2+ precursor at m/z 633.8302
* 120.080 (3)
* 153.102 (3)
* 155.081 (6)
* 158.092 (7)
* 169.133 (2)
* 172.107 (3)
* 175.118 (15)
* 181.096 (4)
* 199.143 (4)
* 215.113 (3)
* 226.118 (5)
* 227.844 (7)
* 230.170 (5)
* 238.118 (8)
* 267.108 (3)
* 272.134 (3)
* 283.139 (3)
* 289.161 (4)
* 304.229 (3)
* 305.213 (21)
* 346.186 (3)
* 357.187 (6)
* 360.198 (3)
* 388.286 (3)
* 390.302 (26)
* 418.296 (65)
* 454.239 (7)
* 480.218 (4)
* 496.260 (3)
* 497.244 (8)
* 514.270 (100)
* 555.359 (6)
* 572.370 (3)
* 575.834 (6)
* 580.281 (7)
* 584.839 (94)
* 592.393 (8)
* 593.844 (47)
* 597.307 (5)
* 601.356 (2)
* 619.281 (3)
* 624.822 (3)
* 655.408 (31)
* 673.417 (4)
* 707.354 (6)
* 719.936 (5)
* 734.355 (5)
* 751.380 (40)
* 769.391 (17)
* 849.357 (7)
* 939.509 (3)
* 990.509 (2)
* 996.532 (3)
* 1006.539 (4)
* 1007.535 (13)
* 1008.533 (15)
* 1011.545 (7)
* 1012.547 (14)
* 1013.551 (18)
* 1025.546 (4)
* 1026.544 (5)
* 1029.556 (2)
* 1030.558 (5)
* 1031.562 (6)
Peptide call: [TMTpro]-IPGT[Phospho]PGAGGR
Confidence: very strong
Other possibilities: -
PTMs: a TMTpro tag on the N-terminus and phosphorylation on T4
Formula: C45[13C]7H89N14[15N]2O18P
Mass error: +0.4 ppm
Backbone bonds with an ion: 6 of 9
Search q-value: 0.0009
Fragment ions:
* 120.080 (3) [?]
* 153.102 (3) [?]
* 155.081 (6) [int PG]
* 158.092 (7) [y1-NH3]
* 169.133 (2) [?]
* 172.107 (3) [?]
* 175.118 (15) [y1]
* 181.096 (4) [?]
* 199.143 (4) [?]
* 215.113 (3) [y2-NH3]
* 226.118 (5) [int PGA]
* 227.844 (7) [?]
* 230.170 (5) [?]
* 238.118 (8) [?]
* 267.108 (3) [?]
* 272.134 (3) [y3-NH3]
* 283.139 (3) [int PGAG]
* 289.161 (4) [y3]
* 304.229 (3) [?]
* 305.213 (21) [intact tag]
* 346.186 (3) [?]
* 357.187 (6) [?]
* 360.198 (3) [y4]
* 388.286 (3) [?]
* 390.302 (26) [a1]
* 418.296 (65) [b1]
* 454.239 (7) [?]
* 480.218 (4) [?]
* 496.260 (3) [?]
* 497.244 (8) [y6-NH3]
* 514.270 (100) [y6]
* 555.359 (6) [?]
* 572.370 (3) [b3]
* 575.834 (6) [?]
* 580.281 (7) [?]
* 584.839 (94) [prec-H3PO4^2]
* 592.393 (8) [?]
* 593.844 (47) [?]
* 597.307 (5) [y7-H3PO4]
* 601.356 (2) [?]
* 619.281 (3) [?]
* 624.822 (3) [prec-H2O^2]
* 655.408 (31) [b4-H3PO4]
* 673.417 (4) [?]
* 707.354 (6) [?]
* 719.936 (5) [?]
* 734.355 (5) [?]
* 751.380 (40) [y9-H3PO4]
* 769.391 (17) [?]
* 849.357 (7) [y9]
* 939.509 (3) [?]
* 990.509 (2) [?]
* 996.532 (3) [?]
* 1006.539 (4) [?]
* 1007.535 (13) [?]
* 1008.533 (15) [?]
* 1011.545 (7) [?]
* 1012.547 (14) [?]
* 1013.551 (18) [?]
* 1025.546 (4) [?]
* 1026.544 (5) [?]
* 1029.556 (2) [?]
* 1030.558 (5) [?]
* 1031.562 (6) [?]

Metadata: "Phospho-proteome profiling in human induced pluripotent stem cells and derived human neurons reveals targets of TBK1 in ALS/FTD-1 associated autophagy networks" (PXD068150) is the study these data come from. The specimen is from Homo sapiens. Recorded for this sample: method: TMTpro 18-plex, Orbitrap HCD MS2. Proteins were proteolysed with trypsin. Ions fragmented via HCD.